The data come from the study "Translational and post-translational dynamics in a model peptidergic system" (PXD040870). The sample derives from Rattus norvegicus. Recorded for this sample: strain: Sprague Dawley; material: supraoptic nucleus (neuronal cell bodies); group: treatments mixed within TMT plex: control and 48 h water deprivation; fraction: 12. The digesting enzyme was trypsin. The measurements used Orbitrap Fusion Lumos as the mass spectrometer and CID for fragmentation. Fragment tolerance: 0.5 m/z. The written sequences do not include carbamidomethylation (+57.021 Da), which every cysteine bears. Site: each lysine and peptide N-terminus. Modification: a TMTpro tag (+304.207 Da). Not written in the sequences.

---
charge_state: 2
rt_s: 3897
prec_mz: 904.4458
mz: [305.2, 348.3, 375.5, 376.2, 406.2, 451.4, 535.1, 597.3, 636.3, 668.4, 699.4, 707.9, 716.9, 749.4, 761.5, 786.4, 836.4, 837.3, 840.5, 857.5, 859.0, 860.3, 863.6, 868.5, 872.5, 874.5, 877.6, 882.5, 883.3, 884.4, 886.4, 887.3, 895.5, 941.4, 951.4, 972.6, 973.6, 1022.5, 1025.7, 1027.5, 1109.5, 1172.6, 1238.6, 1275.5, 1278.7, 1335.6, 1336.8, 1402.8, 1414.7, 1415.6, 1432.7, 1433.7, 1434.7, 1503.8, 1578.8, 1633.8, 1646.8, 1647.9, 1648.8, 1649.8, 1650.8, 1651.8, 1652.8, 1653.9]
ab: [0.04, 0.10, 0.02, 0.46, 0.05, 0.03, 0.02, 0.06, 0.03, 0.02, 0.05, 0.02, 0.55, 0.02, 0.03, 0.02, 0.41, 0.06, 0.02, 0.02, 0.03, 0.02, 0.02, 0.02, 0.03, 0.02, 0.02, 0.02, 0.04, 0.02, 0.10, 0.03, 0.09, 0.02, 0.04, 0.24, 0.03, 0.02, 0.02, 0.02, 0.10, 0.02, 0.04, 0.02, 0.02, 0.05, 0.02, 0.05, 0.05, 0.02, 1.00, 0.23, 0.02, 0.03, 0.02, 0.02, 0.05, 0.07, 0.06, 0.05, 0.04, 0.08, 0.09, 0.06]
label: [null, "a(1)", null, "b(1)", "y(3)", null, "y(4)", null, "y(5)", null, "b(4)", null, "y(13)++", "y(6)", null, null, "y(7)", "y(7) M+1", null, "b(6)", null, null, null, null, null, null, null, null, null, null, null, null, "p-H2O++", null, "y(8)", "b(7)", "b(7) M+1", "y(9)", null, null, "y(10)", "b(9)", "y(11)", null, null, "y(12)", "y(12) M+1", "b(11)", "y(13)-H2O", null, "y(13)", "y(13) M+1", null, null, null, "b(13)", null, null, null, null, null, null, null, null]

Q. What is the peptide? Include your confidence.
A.
#1 APPESADSLTEACR (almost certain)